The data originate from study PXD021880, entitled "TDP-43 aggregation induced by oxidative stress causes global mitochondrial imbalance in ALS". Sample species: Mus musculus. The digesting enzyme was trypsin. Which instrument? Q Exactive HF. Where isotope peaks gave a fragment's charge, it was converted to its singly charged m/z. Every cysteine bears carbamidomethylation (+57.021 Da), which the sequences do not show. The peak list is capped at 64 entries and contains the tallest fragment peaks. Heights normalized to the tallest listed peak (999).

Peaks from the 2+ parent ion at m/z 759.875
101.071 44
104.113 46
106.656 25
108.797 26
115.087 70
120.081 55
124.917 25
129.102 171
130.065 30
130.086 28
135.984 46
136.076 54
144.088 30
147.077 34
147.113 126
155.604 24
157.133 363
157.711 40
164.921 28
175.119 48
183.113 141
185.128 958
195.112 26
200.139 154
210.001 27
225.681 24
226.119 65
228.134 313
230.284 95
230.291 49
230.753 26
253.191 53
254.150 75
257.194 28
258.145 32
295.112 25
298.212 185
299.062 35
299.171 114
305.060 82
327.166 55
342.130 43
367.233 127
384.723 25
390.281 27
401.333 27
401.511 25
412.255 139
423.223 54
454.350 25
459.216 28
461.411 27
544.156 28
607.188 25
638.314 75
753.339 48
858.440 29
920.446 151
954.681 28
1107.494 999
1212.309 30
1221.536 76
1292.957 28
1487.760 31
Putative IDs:
  LALNPQEDSQFEK - 0.99
Modifications: none; Monoisotopic mass: 1517.7362 Da; Bond coverage: 7 of 12; Protein match: MKI67 FHA domain-interacting nucleolar phosphoprotein (Nifk, Q91VE6); Taxon: Mus musculus; Order taken from the database: L1-A2, P5-E7, S9-Q10, F11-E12
Assigned peaks: y1 147.113; y3 423.223; y5 638.314; y6 753.339; y9 1107.494; y10 1221.536; b2 185.128; b3 298.212; b4 412.255; y1-H2O 129.102; y1-NH3 130.086; y2-H2O 258.145; a2 157.133; int LN-CO 200.139; int PQ 226.119; int LN 228.134; int ALN 299.171; Imm-Q 101.071; Imm-F 120.081